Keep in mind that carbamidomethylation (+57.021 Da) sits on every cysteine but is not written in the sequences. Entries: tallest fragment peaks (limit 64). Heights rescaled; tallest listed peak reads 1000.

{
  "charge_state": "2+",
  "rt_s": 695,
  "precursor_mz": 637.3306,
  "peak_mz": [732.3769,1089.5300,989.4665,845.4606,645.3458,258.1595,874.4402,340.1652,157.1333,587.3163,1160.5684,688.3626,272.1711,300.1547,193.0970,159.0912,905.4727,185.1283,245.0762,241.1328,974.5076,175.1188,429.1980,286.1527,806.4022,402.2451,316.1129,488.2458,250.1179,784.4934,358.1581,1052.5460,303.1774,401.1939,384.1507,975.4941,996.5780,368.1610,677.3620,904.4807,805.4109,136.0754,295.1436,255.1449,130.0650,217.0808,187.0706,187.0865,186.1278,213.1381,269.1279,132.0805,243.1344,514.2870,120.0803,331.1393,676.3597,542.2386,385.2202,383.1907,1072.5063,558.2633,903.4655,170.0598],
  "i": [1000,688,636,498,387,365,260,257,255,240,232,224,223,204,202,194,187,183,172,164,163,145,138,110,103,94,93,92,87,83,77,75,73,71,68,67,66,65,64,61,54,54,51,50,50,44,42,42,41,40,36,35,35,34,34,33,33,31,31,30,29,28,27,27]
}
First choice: LADELSGWVQR
Estimated probability: 99%
Elemental formula: C56H88N16O18
Intensity explained: 53%
Backbone bonds with an ion: 9 of 10
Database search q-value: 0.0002
Observed mass: 1272.647 Da
Order not shown by the fragments: G7-W8
Assigned peaks: y6 (732.3769) | y9 (1089.5300) | y7 (845.4606) | y5 (645.3458) | a2 (157.1333) | y10 (1160.5684) | b3 (300.1547) | imm. W (159.0912) | b2 (185.1283) | internal DE (245.0762) | y8 (974.5076) | y1 (175.1188) | b4 (429.1980) | y2-NH3 (286.1527) | y3 (402.2451) | internal ADE (316.1129) | internal DEL (358.1581) | y2 (303.1774) | internal DE-CO (217.0808) | internal AD (187.0706) | internal EL (243.1344) | internal SGW (331.1393) | y3-NH3 (385.2202) | y9-NH3 (1072.5063)

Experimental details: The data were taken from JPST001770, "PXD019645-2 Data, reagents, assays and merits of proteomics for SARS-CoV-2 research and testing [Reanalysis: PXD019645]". The digestion used trypsin. Acquisition instrument: Orbitrap Fusion Lumos.